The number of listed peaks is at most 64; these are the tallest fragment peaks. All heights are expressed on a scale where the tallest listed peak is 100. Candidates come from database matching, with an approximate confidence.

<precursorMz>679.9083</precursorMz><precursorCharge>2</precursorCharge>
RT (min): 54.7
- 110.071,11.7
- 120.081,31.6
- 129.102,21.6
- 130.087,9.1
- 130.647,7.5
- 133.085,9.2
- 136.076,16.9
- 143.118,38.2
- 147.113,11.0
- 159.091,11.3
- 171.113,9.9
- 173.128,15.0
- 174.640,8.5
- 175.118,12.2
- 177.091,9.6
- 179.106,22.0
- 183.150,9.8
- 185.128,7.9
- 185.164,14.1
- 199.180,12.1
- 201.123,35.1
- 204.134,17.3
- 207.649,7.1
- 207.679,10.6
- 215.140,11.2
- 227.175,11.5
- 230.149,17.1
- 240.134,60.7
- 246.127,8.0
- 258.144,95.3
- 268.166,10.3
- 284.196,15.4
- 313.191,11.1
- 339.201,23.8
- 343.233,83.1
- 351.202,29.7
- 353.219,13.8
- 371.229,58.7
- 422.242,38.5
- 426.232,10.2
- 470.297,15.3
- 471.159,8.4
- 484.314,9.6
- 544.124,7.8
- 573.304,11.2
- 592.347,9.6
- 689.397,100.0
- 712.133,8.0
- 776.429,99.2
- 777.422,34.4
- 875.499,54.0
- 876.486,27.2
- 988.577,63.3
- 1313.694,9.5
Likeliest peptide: ISGILVSPGIAFGK
ID confidence: 0.99
Other contenders: none
Molecular formula: C64H107N15O17 | Mass error: +3.8 ppm | Explained intensity: 76% | Bonds covered: 11 of 13
Peak assignments:
- 110.071,11.7 "?"
- 120.081,31.6 "Imm-F"
- 129.102,21.6 "y1-H2O"
- 130.087,9.1 "y1-NH3"
- 130.647,7.5 "?"
- 133.085,9.2 "?"
- 136.076,16.9 "?"
- 143.118,38.2 "int GI-CO"
- 147.113,11.0 "y1"
- 159.091,11.3 "?"
- 171.113,9.9 "int GI"
- 173.128,15.0 "a2"
- 174.640,8.5 "?"
- 175.118,12.2 "?"
- 177.091,9.6 "?"
- 179.106,22.0 "?"
- 183.150,9.8 "?"
- 185.128,7.9 "int IA"
- 185.164,14.1 "?"
- 199.180,12.1 "int IL-CO"
- 201.123,35.1 "b2"
- 204.134,17.3 "y2"
- 207.649,7.1 "?"
- 207.679,10.6 "?"
- 215.140,11.2 "?"
- 227.175,11.5 "int IL"
- 230.149,17.1 "a3"
- 240.134,60.7 "b3-H2O"
- 246.127,8.0 "?"
- 258.144,95.3 "b3"
- 268.166,10.3 "int PGI"
- 284.196,15.4 "int GIL"
- 313.191,11.1 "?"
- 339.201,23.8 "int PGIA"
- 343.233,83.1 "a4"
- 351.202,29.7 "y3"
- 353.219,13.8 "b4-H2O"
- 371.229,58.7 "b4"
- 422.242,38.5 "y4"
- 426.232,10.2 "?"
- 470.297,15.3 "?"
- 471.159,8.4 "?"
- 484.314,9.6 "b5"
- 544.124,7.8 "?"
- 573.304,11.2 "?"
- 592.347,9.6 "y6"
- 689.397,100.0 "y7"
- 712.133,8.0 "?"
- 776.429,99.2 "y8"
- 777.422,34.4 "?"
- 875.499,54.0 "y9"
- 876.486,27.2 "?"
- 988.577,63.3 "y10"
- 1313.694,9.5 "?"

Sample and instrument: The enzyme used for digestion was trypsin. Setup: Q Exactive, HCD.